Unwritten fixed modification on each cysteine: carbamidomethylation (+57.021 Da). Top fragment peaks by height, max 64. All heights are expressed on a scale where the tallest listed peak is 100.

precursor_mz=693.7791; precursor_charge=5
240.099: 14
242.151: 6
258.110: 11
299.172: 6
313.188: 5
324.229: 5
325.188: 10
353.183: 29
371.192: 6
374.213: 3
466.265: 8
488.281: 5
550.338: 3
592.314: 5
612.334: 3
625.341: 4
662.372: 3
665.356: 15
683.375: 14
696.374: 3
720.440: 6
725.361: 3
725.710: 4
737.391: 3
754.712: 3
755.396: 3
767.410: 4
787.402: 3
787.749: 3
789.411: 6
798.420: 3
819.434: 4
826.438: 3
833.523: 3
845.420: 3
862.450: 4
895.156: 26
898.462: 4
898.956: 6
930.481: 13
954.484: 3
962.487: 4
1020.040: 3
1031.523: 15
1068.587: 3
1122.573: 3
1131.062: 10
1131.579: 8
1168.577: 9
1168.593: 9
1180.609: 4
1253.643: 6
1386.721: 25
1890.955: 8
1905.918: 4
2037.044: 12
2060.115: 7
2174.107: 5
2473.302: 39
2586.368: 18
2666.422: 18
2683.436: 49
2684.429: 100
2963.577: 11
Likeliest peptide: EQLLQAVPLLVSHLQAESIVQHTYAAHALER
Confidence: 0.99
Not ruled out: none in contention
Bond coverage: 21 of 30
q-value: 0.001
Protein: Exportin-2 (cse1l, Q7SZC2)
Location: 498-528
Residues whose order the peaks leave open: E1-Q2, L4-Q5, A16-E17, S18-Q21, A28-R31
Fragment ions:
- 488.28: y(4)
- 625.34: y(5) +H
- 696.37: y(6) +A
- 767.41: y(7) +A
- 930.48: y(8) +Y
- 1031.52: y(9) +T
- 1168.59: y(10) +H
- 798.42: y(14) 2+
- 898.46: y(16) 2+ +AE
- 962.49: y(17) 2+ +Q
- 2037.04: y(18) +L
- 2174.11: y(19) +H
- 725.36: y(19) 3+
- 1131.06: y(20) 2+ +S
- 1180.61: y(21) 2+ +V
- 787.40: y(21) 3+
- 2473.30: y(22) +L
- 2586.37: y(23) +L
- 2683.44: y(24) +P
- 895.16: y(24) 3+
- 258.11: b(2) +EQ
- 371.19: b(3) +L
- 612.33: b(5) +LQ
- 683.38: b(6) +A
- 789.41: y(14)-H2O 2+
- 1122.57: y(20)-NH3 2+
- 2666.42: y(24)-NH3
- 2963.58: y(27)-H2O
- 240.10: b(2)-H2O
- 353.18: b(3)-H2O
- 466.27: b(4)-H2O
- 665.36: b(6)-H2O
- 242.15: internal-QL
- 299.17: internal-QAV
- 313.19: internal-LQA
- 324.23: internal-PLL
- 2684.43: y(24) M+1

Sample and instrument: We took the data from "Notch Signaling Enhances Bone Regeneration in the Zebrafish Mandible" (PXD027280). Species sampled: Danio rerio. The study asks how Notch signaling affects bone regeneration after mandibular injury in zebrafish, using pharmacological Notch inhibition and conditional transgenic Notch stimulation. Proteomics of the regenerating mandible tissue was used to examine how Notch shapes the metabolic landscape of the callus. Conditions of this sample: material: regenerating mandible tissue. Proteins were subjected to digestion with trypsin. The spectra were recorded on Q Exactive HF. Multiply charged fragments may be listed at their singly charged m/z, since the data were charge-deconvoluted.